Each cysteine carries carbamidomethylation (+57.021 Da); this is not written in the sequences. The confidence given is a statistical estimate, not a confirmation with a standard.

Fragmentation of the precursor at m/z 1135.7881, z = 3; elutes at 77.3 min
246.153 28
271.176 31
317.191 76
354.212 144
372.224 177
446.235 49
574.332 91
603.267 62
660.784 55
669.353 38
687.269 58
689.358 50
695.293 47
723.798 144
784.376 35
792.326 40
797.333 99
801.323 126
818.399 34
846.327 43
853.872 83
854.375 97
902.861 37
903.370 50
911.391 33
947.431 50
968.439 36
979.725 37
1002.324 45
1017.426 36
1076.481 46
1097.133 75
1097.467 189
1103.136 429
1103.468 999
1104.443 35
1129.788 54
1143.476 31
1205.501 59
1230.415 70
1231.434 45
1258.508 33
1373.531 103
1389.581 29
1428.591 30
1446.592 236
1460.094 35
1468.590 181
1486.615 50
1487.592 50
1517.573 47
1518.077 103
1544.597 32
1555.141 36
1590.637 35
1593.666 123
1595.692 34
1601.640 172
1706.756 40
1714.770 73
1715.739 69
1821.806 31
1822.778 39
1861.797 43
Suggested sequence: KAATPAEDDEDDDIDLFGS(+79.97)DEEEEDKEAAR
Confidence: 0.98
Theoretical neutral mass: 3404.3577 Da
Intensity explained: 80%
Residues the ladder does not order: K1-A3, P5-E7, D9-D11, G18-S19, A29-R30
Ion assignments: 246.15 is y2, 271.18 is b3, 317.19 is y3, 354.21 is b4-H2O, 372.22 is b4, 446.24 is y4, 574.33 is y5, 603.27 is y10++, 660.78 is y11++, 669.35 is b7, 687.27 is b13++, 689.36 is y6, 695.29 is y12-H3PO4++, 723.80 is y13-H3PO4++, 784.38 is b8, 792.33 is b15-H2O++, 797.33 is y14-H3PO4++, 801.32 is b15++, 818.40 is y7, 846.33 is y14++, 853.87 is y15-H3PO4++, 854.38 is y15-H3PO4++ isotope, 902.86 is y15++, 903.37 is y15++ isotope, 911.39 is y16-H3PO4++, 947.43 is y8, 1076.48 is y9, 1103.14 is precursor-H3PO4+++, 1103.47 is precursor-H3PO4+++ isotope, 1129.79 is precursor-H2O+++, 1143.48 is b11, 1258.51 is b12, 1373.53 is b13, 1389.58 is y12-H3PO4, 1446.59 is y13-H3PO4, 1468.59 is b14-H2O, 1486.62 is b14, 1517.57 is y26++, 1518.08 is y26++ isotope, 1593.67 is y14-H3PO4, 1601.64 is b15, 1706.76 is y15-H3PO4, 1861.80 is b17

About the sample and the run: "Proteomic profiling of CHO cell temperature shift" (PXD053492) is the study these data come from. Sample: Cricetulus griseus. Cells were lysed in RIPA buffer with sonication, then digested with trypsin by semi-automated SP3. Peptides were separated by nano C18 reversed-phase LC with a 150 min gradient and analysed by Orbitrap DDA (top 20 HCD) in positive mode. Experimental condition: strain: CHO-K1 (monoclonal antibody producing); material: cells; medium: SFM-II; treatment: temperature shift to 31 °C. Digestion: trypsin. Instrument: Orbitrap Eclipse; fragmentation: HCD.